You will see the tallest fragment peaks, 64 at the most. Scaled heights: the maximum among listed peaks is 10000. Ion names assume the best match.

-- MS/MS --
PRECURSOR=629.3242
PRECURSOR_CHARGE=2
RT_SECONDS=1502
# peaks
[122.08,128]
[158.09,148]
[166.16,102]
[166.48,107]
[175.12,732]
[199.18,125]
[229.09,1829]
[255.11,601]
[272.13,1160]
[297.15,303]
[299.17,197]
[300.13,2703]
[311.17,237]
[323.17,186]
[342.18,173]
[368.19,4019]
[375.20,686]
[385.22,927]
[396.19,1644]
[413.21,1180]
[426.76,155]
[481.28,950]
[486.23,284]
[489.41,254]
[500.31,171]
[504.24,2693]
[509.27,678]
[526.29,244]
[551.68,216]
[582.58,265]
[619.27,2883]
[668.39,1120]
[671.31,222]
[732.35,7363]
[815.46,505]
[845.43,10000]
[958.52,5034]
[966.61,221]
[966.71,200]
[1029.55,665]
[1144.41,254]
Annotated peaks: {"175.12": "y1", "375.20": "y3", "504.24": "y4", "619.27": "y5", "732.35": "y6", "845.43": "y7", "958.52": "y8", "1029.55": "y9", "229.09": "b3", "300.13": "b4", "413.21": "b5", "526.29": "b6", "158.09": "y1-17", "486.23": "y4-18", "396.19": "b5-17", "509.27": "b6-17", "272.13": "a4", "385.22": "a5", "299.17": "int(NAL)"}
Assignment: GGNALILDEAER
Conf.: very strong, 99%
Next best: none
Elemental formula: C52H88N16O20 | Monoisotopic mass: 1256.6361 Da | Matched intensity: 80% | Bond coverage: 8 of 11 | Protein: T-complex protein 1 subunit epsilon (SS50377_13573, V6LQG7) | Organism: Spironucleus salmonicida

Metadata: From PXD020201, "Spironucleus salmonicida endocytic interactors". organism=Spironucleus salmonicida. Experimental condition: extract: native anti-HA co-immunoprecipitation eluate. Cleaved with trypsin. Mass spectrometer: Orbitrap Fusion Lumos.